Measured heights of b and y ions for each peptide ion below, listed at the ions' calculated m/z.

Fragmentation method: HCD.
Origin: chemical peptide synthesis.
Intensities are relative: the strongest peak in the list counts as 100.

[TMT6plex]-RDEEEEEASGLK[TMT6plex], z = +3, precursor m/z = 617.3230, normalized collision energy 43
193.639 -> I=5 [b1++]
245.184 -> I=2 [y2++]
251.153 -> I=31 [b2++]
315.674 -> I=25 [b3++]
376.276 -> I=100 [y1]
380.195 -> I=31 [b4++]
386.271 -> I=9 [b1]
444.717 -> I=50 [b5++]
489.360 -> I=23 [y2]
501.298 -> I=9 [b2]
509.238 -> I=60 [b6++]
546.381 -> I=49 [y3]
573.759 -> I=58 [b7++]
609.278 -> I=14 [b8++]
630.341 -> I=4 [b3]
633.413 -> I=45 [y4]
652.794 -> I=3 [b9++]
681.305 -> I=5 [b10++]
704.450 -> I=20 [y5]
759.383 -> I=7 [b4]
833.493 -> I=5 [y6]
888.426 -> I=9 [b5]
1017.469 -> I=10 [b6]
1146.511 -> I=7 [b7]
1217.548 -> I=1 [b8]
1361.602 -> I=2 [b10]

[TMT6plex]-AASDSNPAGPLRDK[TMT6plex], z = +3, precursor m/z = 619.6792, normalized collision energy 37
301.207 -> I=26 [b1]
324.206 -> I=1 [y3++]
372.244 -> I=15 [b2]
376.276 -> I=44 [y1]
380.748 -> I=1 [y4++]
429.274 -> I=7 [y5++]
457.785 -> I=8 [y6++]
459.276 -> I=10 [b3]
491.303 -> I=22 [y2]
493.303 -> I=2 [y7++]
541.830 -> I=31 [y8++]
574.303 -> I=73 [b4]
598.851 -> I=6 [y9++]
642.367 -> I=100 [y10++]
647.404 -> I=2 [y3]
661.335 -> I=20 [b5]
683.867 -> I=5 [b12++]
699.881 -> I=7 [y11++]
741.381 -> I=26 [b13++]
743.397 -> I=19 [y12++]
775.378 -> I=88 [b6]
778.915 -> I=39 [y13++]
857.541 -> I=5 [y5]
914.562 -> I=13 [y6]
943.468 -> I=12 [b8]
985.599 -> I=5 [y7]
1000.490 -> I=12 [b9]
1082.652 -> I=17 [y8]
1196.695 -> I=3 [y9]
1210.627 -> I=2 [b11]
1283.727 -> I=3 [y10]

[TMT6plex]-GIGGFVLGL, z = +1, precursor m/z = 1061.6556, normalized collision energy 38
287.192 -> I=37 [b1]
400.276 -> I=22 [b2]
457.297 -> I=15 [b3]
514.319 -> I=50 [b4]
661.387 -> I=100 [b5]
760.456 -> I=45 [b6]
873.540 -> I=25 [b7]
930.561 -> I=10 [b8]

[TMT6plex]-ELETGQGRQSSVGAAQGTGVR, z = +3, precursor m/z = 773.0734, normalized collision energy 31
175.119 -> I=50 [y1]
331.209 -> I=13 [y3]
359.213 -> I=38 [b1]
472.297 -> I=18 [b2]
489.278 -> I=15 [y5]
550.799 -> I=58 [b8++]
601.339 -> I=58 [b3]
614.828 -> I=13 [b9++]
617.337 -> I=13 [y6]
658.344 -> I=12 [b10++]
687.366 -> I=5 [y14++]
688.374 -> I=18 [y7]
701.860 -> I=15 [b11++]
702.387 -> I=25 [b4]
715.877 -> I=8 [y15++]
751.394 -> I=37 [b12++]
759.411 -> I=65 [y8]
779.906 -> I=18 [y16++]
808.417 -> I=13 [y17++]
815.423 -> I=33 [b14++]
816.432 -> I=70 [y9]
850.942 -> I=35 [b15++]
858.940 -> I=100 [y18++]
887.467 -> I=27 [b6]
914.971 -> I=40 [b16++]
915.501 -> I=48 [y10]
923.462 -> I=28 [y19++]
943.482 -> I=17 [b17++]
944.489 -> I=15 [b7]
980.004 -> I=62 [y20++]
994.006 -> I=18 [b18++]
1002.533 -> I=20 [y11]
1022.516 -> I=35 [b19++]
1072.051 -> I=58 [b20++]
1089.565 -> I=30 [y12]
1217.623 -> I=37 [y13]